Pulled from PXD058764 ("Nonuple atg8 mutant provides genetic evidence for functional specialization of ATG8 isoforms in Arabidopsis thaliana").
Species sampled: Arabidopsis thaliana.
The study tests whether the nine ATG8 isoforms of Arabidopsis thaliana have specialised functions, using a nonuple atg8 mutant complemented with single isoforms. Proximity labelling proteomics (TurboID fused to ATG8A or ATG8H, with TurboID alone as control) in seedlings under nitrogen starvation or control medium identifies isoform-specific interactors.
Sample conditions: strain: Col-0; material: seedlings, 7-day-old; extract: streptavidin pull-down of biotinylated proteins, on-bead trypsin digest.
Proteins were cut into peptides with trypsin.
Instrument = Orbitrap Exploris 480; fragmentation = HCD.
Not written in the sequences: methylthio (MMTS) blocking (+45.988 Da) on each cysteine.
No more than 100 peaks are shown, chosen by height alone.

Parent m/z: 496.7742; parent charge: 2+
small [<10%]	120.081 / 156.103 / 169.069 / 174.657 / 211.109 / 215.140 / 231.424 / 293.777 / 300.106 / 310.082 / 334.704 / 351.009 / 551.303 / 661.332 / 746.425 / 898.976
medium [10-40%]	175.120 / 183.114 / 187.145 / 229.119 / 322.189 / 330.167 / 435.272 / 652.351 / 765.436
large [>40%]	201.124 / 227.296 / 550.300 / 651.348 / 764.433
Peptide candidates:
1. EVLTDLFR 0.99
PTMs: none; Intensity explained: 78%; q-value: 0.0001; Measured neutral mass: 991.534 Da
Matched peaks:
mz,ion
764.433,y6
651.348,y5
201.124,a2
550.300,y4
435.272,y3
765.436,y6 13C
229.119,b2
652.351,y5 13C
322.189,y2
175.120,y1
330.167,internal LTD
187.145,internal LT-28
746.425,y6-18
551.303,y4 13C
120.081,immonium F
215.140,internal LT
211.109,b2-18